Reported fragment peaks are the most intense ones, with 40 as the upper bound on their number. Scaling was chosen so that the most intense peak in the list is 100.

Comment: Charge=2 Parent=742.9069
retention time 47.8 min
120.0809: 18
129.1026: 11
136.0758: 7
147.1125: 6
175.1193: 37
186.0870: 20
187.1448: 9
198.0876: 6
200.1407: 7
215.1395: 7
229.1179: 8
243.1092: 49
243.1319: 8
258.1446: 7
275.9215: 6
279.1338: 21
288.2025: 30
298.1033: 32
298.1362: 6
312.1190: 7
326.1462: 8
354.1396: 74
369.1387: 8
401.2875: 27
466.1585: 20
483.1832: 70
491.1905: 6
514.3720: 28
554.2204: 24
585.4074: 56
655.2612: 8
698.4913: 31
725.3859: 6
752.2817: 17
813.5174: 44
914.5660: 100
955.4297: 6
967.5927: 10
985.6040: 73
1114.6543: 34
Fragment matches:
  175.12 y1
  186.09 b2
  229.12 int(DI)
  243.11 b3
  288.20 y2
  354.14 b4-NH3
  401.29 y3
  483.18 b5-NH3
  514.37 y4
  554.22 b6-NH3
  585.41 y5
  655.26 b7-NH3
  698.49 y6
  813.52 y7
  914.57 y8
  967.59 y9-H2O
  985.60 y9
  1114.65 y10
Best candidate: QGGQEATDIALLLR, probability 99%
Modifications: none
Molecular formula: C63H109N19O22
Mass error: -0.1 ppm
Cleavages seen: 12 of 13
Protein match: Dynactin subunit 1 (DCTN1, Q14203)
Organism: Homo sapiens
Neutral mass: 1483.799 Da
Stretches of unproven order: Q1-G2

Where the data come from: Species: Homo sapiens. Conditions of this sample: run type: fraction series; strain: Hep3B; material: cells; health: hepatocellular carcinoma; method: Q Exactive, data-dependent LC-MS/MS; fraction: fraction 6. Fragmentation: HCD.